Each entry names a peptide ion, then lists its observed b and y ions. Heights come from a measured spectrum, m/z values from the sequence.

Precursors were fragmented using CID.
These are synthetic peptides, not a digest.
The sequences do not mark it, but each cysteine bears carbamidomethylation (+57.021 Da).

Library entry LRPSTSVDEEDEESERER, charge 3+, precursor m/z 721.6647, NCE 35
<peaks>
230.63, 0.035 (y3++)
270.19, 0.059 (b2)
295.16, 0.007 (y4++)
304.16, 0.023 (y2)
338.67, 0.079 (y5++)
367.25, 0.013 (b3)
371.22, 0.002 (b7++)
403.19, 0.061 (y6++)
428.73, 0.007 (b8++)
454.28, 0.022 (b4)
460.26, 0.030 (y3)
467.71, 0.375 (y7++)
493.25, 0.011 (b9++)
525.23, 0.076 (y8++)
555.32, 0.020 (b5)
589.31, 0.093 (y4)
589.75, 0.093 (y9++)
615.29, 0.040 (b11++)
642.36, 0.047 (b6)
654.27, 0.268 (y10++)
676.34, 0.047 (y5)
679.81, 0.023 (b12++)
741.43, 0.054 (b7)
744.33, 0.006 (b13++)
761.32, 0.021 (y12++)
804.83, 0.010 (y13++)
805.38, 0.042 (y6)
852.37, 0.016 (b15++)
855.36, 0.046 (y14++)
856.45, 0.307 (b8)
930.42, 0.065 (b16++)
934.42, 0.044 (y7)
947.40, 1.000 (y16++)
985.49, 0.092 (b9)
994.94, 0.266 (b17++)
1049.45, 0.018 (y8)
1114.54, 0.069 (b10)
1229.56, 0.150 (b11)
1307.53, 0.014 (y10)
1358.61, 0.020 (b12)
1422.56, 0.002 (y11)
1487.65, 0.014 (b13)
1574.68, 0.001 (b14)
1703.72, 0.019 (b15)
</peaks>

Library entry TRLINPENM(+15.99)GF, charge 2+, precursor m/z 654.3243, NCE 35
<peaks>
223.11, 0.011 (y2)
258.16, 0.023 (b2)
370.14, 0.041 (y3)
371.24, 0.025 (b3)
412.73, 0.001 (b7++)
469.76, 0.018 (b8++)
484.19, 0.502 (y4)
484.32, 0.502 (b4)
543.27, 0.255 (b9++)
571.78, 0.125 (b10++)
598.37, 1.000 (b5)
613.23, 0.031 (y5)
695.42, 0.014 (b6)
710.28, 0.839 (y6)
824.32, 0.463 (y7)
824.46, 0.463 (b7)
937.41, 0.016 (y8)
938.51, 0.073 (b8)
1050.49, 0.044 (y9)
1085.54, 0.020 (b9)
1142.56, 0.007 (b10)
</peaks>

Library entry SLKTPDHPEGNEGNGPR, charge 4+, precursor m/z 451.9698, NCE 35
<peaks>
136.59, 0.005 (y2++)
165.10, 0.006 (y3++)
165.11, 0.006 (b3++)
175.12, 0.011 (y1)
201.12, 0.006 (b2)
222.12, 0.030 (y4++)
250.63, 0.017 (y5++)
264.16, 0.001 (b5++)
272.17, 0.042 (y2)
315.15, 0.005 (y6++)
329.19, 0.195 (y3)
329.22, 0.195 (b3)
335.84, 0.004 (b9+++)
390.21, 0.012 (b7++)
392.86, 0.018 (b11+++)
426.85, 0.106 (y12+++)
430.27, 0.200 (b4)
435.87, 0.395 (b12+++)
438.73, 0.175 (b8++)
443.24, 1.000 (y4)
454.88, 0.003 (b13+++)
459.20, 0.001 (y13+++)
465.21, 0.001 (y9++)
492.89, 0.171 (y14+++)
492.90, 0.171 (b14+++)
500.26, 0.055 (y5)
503.25, 0.012 (b9++)
511.90, 0.065 (b15+++)
527.32, 0.003 (b5)
531.76, 0.016 (b10++)
535.59, 0.004 (y15+++)
544.25, 0.002 (b16+++)
573.28, 0.002 (y16+++)
582.26, 0.002 (y11++)
588.79, 0.348 (b11++)
629.30, 0.006 (y6)
639.78, 0.002 (y12++)
642.35, 0.005 (b6)
653.31, 0.233 (b12++)
681.82, 0.131 (b13++)
738.83, 0.017 (y14++)
738.84, 0.017 (b14++)
743.34, 0.001 (y7)
779.40, 0.006 (b7)
800.36, 0.001 (y8)
1026.46, 0.001 (y10)
1163.52, 0.001 (y11)
</peaks>

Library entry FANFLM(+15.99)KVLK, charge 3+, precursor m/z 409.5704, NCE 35
<peaks>
147.11, 0.015 (y1)
180.14, 0.001 (y3++)
219.11, 0.098 (b2)
244.18, 0.002 (y4++)
260.20, 0.014 (y2)
317.70, 0.009 (y5++)
333.16, 0.012 (b3)
359.27, 0.014 (y3)
374.24, 0.022 (y6++)
434.72, 0.006 (b7++)
447.78, 0.064 (y7++)
480.22, 0.014 (b4)
484.26, 0.011 (b8++)
487.36, 0.019 (y4)
504.80, 1.000 (y8++)
540.32, 0.384 (y9++)
540.80, 0.327 (b9++)
593.31, 0.005 (b5)
634.40, 0.022 (y5)
740.34, 0.002 (b6)
747.48, 0.021 (y6)
868.44, 0.003 (b7)
894.55, 0.002 (y7)
967.51, 0.004 (b8)
</peaks>

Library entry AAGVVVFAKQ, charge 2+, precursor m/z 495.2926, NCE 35
<peaks>
143.08, 0.010 (b2)
147.08, 0.136 (y1)
200.10, 0.073 (b3)
275.17, 0.167 (y2)
296.68, 0.002 (y5++)
299.17, 0.312 (b4)
346.21, 0.129 (y3)
346.21, 0.129 (y6++)
398.24, 0.395 (b5)
422.26, 0.107 (b9++)
424.26, 0.035 (y8++)
459.77, 0.012 (y9++)
497.31, 0.001 (b6)
592.35, 0.470 (y5)
644.38, 0.123 (b7)
691.41, 0.779 (y6)
715.41, 0.278 (b8)
790.48, 0.022 (y7)
843.51, 1.000 (b9)
847.50, 0.132 (y8)
918.54, 0.003 (y9)
</peaks>

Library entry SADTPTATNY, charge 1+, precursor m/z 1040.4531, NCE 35
<peaks>
296.12, 0.005 (y2)
375.15, 0.018 (b4)
397.17, 0.011 (y3)
468.21, 0.080 (y4)
472.20, 0.020 (b5)
569.26, 0.031 (y5)
573.25, 0.058 (b6)
644.29, 0.227 (b7)
666.31, 1.000 (y6)
745.34, 0.284 (b8)
767.36, 0.156 (y7)
859.38, 0.269 (b9)
882.38, 0.049 (y8)
953.42, 0.003 (y9)
</peaks>